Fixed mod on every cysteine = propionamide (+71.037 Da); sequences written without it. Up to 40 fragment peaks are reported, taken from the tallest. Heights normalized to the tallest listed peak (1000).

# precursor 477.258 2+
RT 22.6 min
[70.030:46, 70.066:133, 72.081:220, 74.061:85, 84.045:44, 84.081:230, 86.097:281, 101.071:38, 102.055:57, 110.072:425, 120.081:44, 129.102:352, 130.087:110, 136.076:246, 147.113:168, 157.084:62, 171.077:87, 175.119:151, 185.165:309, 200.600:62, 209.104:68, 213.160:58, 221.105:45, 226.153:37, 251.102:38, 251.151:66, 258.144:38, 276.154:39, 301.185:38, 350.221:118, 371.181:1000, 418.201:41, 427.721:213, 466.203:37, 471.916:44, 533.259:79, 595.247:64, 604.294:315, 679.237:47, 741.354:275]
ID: VLHAEQEK (0.99)
Modifications: none
Calculated monoisotopic mass: 952.4978 Da
Bond coverage: 6 of 7
Protein: FK506-binding protein 15 (FKBP15, Q5T1M5)
Position in protein: 631-638
Neutral mass: 952.501 Da
Labelled peaks:
y1	147.113
y2	276.154
y4	533.259
y5	604.294
y6	741.354
y6^2+	371.181
y7^2+	427.721
b2	213.160
b3	350.221
y1-H2O	129.102
y1-NH3	130.087
y2-H2O	258.144
a2	185.165
int HA	209.104
int LH	251.151
int HAEQ	466.203
imm. V	72.081
imm. E-H2O	84.045
imm. K-NH3	84.081
imm. L/I	86.097
imm. Q	101.071
imm. E	102.055
imm. H	110.072

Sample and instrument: Sample source (organism): Homo sapiens. Sample conditions: material: anti-Flag immunoprecipitate from whole-cell lysate; extract: Flag affinity pull-down, SDS-PAGE gel bands. The protein sample was treated with trypsin for digestion. Note that the data were acquired on Q Exactive HF with HCD fragmentation.